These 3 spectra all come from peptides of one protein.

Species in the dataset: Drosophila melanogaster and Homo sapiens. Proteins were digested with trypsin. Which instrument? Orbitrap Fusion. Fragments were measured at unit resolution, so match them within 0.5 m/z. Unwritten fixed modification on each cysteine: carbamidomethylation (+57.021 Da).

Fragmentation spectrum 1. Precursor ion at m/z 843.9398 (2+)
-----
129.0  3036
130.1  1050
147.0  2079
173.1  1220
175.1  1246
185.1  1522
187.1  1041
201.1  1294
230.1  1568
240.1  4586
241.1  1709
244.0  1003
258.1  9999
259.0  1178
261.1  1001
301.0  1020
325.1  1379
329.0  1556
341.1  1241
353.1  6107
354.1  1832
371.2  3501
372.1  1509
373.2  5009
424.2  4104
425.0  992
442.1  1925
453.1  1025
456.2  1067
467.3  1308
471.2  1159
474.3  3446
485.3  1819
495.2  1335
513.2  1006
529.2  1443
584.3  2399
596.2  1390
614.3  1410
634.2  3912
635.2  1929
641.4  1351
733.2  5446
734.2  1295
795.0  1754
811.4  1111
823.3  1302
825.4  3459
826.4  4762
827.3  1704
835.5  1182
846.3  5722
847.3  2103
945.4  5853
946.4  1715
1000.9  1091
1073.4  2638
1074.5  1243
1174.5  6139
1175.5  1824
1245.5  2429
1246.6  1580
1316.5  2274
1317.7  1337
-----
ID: EQIAATQVIVCTPEK
ID confidence: confident
Peak assignments: b2 = 258.1 | y10 = 1174.5 | b3-H2O = 353.1 | y8 = 945.4 | y7 = 846.3 | y6 = 733.2 | y3 = 373.2 | b2-H2O = 240.1 | b4-H2O or y7++ = 424.2 | y5 = 634.2 | b3 = 371.2 | y4 = 474.3 | y1-H2O = 129.0 | y9 = 1073.4 | y11 = 1245.5 | y12 = 1316.5 | y7 isotope = 847.3 | y1 = 147.0 | y5 isotope = 635.2 | b4 = 442.1 | y10 isotope = 1175.5 | a5 = 485.3 | y8 isotope = 946.4 | y11 isotope = 1246.6 | a2 = 230.1 | b6 = 614.3 | b6-H2O = 596.2 | b5-H2O = 495.2 | b8-H2O = 823.3 | y6 isotope = 734.2 | y9 isotope = 1074.5 | y4-H2O = 456.2 | b5 = 513.2

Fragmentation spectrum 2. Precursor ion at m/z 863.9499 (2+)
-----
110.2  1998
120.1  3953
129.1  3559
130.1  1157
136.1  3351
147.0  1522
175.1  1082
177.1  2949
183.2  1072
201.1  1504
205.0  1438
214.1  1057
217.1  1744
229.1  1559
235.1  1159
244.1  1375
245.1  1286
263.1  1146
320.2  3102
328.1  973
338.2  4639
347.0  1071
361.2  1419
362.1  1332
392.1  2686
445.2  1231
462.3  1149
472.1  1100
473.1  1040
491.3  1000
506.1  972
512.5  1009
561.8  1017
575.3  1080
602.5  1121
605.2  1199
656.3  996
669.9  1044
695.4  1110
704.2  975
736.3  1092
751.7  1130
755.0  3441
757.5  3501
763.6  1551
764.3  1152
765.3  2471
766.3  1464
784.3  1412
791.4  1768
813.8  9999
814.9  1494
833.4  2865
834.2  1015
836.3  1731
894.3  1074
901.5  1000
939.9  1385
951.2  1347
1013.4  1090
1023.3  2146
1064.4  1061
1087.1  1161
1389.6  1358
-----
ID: SLHPLDIDAYWLQR
ID confidence: confident
Peak assignments: b3 = 338.2 | y12-H2O++ = 755.0 | Imm-Y = 136.1 | b3-H2O = 320.2 | y5 = 765.3 | Imm-H = 110.2 | y6 = 836.3 | b2 = 201.1 | y5 isotope = 766.3 | y11 = 1389.6 | y7 = 951.2 | y4 = 602.5 | y11++ = 695.4 | y1 = 175.1 | b2-H2O = 183.2 | y8 = 1064.4

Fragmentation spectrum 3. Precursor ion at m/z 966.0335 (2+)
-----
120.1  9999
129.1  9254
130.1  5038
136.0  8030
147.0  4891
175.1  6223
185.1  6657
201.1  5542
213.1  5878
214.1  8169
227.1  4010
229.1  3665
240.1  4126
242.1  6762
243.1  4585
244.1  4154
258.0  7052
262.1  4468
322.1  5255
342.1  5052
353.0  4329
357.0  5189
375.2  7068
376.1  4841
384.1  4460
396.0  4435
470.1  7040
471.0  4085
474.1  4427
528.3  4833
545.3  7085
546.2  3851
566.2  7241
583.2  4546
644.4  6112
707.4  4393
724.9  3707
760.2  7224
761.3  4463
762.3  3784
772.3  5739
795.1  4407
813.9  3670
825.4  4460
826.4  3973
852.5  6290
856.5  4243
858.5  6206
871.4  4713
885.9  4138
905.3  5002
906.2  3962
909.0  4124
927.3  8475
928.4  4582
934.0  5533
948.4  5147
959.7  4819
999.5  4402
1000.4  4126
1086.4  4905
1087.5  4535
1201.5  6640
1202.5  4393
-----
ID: LVEQLFDSGAVQVAVISR
ID confidence: confident
Peak assignments: Imm-F = 120.1 | y5 = 545.3 | y3 = 375.2 | b4 = 470.1 | a2 = 185.1 | y12 = 1201.5 | y1 = 175.1 | y6 = 644.4 | b2 = 213.1 | y7 = 772.3 | b3 = 342.1 | y11 = 1086.4 | y8 = 871.4 | b5 = 583.2 | y2 = 262.1 | y4 = 474.1 | y10 = 999.5 | y12 isotope = 1202.5

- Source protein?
  U5 small nuclear ribonucleoprotein 200 kDa helicase (Brr2, Q9VUV9, Drosophila melanogaster).